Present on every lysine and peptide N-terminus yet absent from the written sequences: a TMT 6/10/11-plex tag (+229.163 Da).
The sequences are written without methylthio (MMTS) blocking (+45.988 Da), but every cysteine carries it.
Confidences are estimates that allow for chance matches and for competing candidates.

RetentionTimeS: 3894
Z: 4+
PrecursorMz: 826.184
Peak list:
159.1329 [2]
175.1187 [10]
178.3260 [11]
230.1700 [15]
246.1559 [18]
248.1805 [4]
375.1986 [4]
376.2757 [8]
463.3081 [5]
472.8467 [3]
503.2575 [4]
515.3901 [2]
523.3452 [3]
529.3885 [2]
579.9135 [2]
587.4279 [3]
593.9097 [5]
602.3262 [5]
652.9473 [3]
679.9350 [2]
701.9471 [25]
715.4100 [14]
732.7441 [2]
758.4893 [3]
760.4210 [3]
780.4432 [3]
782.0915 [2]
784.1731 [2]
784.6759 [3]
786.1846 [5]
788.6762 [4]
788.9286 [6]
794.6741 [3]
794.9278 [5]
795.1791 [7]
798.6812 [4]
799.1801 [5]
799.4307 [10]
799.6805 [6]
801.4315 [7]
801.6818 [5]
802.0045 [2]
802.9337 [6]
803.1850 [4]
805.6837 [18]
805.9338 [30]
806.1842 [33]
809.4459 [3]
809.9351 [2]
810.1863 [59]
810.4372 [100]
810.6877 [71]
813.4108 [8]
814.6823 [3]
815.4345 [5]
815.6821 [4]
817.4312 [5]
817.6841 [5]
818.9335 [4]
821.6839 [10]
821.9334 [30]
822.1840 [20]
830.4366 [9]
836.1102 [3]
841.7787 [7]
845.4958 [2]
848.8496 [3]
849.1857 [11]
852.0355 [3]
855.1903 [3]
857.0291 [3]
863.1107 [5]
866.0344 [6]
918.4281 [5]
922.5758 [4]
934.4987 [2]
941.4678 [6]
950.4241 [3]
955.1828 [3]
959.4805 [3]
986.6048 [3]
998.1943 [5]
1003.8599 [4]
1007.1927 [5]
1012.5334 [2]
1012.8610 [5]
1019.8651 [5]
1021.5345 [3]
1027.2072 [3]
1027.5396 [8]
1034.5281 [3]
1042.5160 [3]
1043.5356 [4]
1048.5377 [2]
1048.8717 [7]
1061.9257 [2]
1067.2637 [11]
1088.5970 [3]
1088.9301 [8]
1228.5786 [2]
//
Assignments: 175.12 y1 | 246.16 y2 | 375.20 y3 | 503.26 y4 | 602.33 y5 | 715.41 y6 | 830.44 y7 | 959.48 y8 | 950.42 y16^2 | 587.43 b1 | 472.85 b2^2 | 529.39 b3^2 | 593.91 b4^2 | 701.95 b6^2 | 758.49 b7^2 | 802.00 b8^2 | 866.03 b9^2 | 922.58 b10^2 | 986.60 b11^2 | 732.74 b13^3 | 863.11 b16^3 | 813.41 y7-NH3 | 941.47 y8-H2O | 1042.52 y9-CH4SO | 918.43 y16-CH4SO^2 | 857.03 b9-H2O^2 | 810.19 parent-CH4SO^4 | 821.68 parent-H2O^4 | 821.93 parent-NH3^4 | 230.17 cleaved tag | 810.44 parent-CH4SO^4 13C | 810.69 parent-CH4SO^4 13C2 | 822.18 parent-NH3^4 13C
Rank 1: KKLETDISQIQGEM[Oxidation]EDIVQEAR and a calcium ion in place of two protons (+37.947 Da), position not fixed by the fragments
How sure: 0.90

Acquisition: Organism of origin: Mus musculus. Enzymatic digestion was performed using trypsin. Note that the instrument was Orbitrap Fusion Lumos.